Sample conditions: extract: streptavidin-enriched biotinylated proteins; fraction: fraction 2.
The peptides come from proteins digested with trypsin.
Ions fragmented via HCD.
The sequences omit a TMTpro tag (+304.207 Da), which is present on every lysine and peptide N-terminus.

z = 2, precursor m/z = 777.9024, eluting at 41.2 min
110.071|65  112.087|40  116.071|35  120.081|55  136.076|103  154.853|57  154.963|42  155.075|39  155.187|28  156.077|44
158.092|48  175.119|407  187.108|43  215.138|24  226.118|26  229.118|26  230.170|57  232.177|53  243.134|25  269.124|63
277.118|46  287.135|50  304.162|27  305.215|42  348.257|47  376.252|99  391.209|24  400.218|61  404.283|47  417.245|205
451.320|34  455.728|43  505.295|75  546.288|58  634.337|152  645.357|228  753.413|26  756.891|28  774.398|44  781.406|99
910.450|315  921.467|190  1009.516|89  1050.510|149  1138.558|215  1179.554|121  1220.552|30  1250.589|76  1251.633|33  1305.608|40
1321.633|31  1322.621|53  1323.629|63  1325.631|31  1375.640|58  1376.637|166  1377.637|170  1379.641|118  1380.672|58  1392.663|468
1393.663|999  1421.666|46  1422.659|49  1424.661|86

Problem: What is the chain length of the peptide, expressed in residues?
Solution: 10 residues in total.

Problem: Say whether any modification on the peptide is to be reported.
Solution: Nope.

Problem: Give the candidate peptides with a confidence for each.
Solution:
- AEEFEVELER 99%

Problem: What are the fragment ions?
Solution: y1 = 175.119, y2 = 304.162, y3 = 417.245, y4 = 546.288, y5 = 645.357, y6 = 774.398, y7 = 921.467, y8 = 1050.510, y9 = 1179.554, b1 = 376.252, b2 = 505.295, b3 = 634.337, b4 = 781.406, b5 = 910.450, b6 = 1009.516, b7 = 1138.558, b8 = 1251.633, y1-NH3 = 158.092, y2-NH3 = 287.135, y3-NH3 = 400.218, a1 = 348.257, a4 = 753.413, internal EL-CO = 215.138, internal EV = 229.118, internal EL = 243.134, internal EF = 277.118, immonium R-NH3 = 112.087, immonium F = 120.081, tag ion = 305.215